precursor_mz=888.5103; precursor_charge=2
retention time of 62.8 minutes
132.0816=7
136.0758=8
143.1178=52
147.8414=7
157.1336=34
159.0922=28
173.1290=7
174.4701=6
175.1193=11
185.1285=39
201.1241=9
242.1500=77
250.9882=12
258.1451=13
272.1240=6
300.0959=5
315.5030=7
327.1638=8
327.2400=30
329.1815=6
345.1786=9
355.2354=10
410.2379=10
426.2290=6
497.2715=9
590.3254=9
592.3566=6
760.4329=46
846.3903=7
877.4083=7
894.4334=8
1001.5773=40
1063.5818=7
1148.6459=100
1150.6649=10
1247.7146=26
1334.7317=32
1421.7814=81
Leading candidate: ALGISSVFLQGLRSSGLA, very strong
Formula: C79H134N22O24
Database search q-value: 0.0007
Observed mass: 1775.006 Da
Annotation:
157.1336	a(2)
173.1290	internal IS-CO
185.1285	b(2)
201.1241	internal IS
242.1500	b(3)
258.1451	internal GIS
327.2400	a(4)
329.1815	y(4)-H2O
345.1786	internal GISS
355.2354	b(4)
590.3254	y(6)
760.4329	y(8)
1001.5773	y(10)
1148.6459	y(11)
1247.7146	y(12)
1334.7317	y(13)
1421.7814	y(14)

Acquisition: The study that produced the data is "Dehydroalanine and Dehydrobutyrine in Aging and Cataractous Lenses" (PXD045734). The sample is from Homo sapiens. Sample conditions: material: lens fiber cells; extract: urea-insoluble fraction; lens region: cortex. Peptides were generated by digestion with trypsin. Setup: Q Exactive, HCD.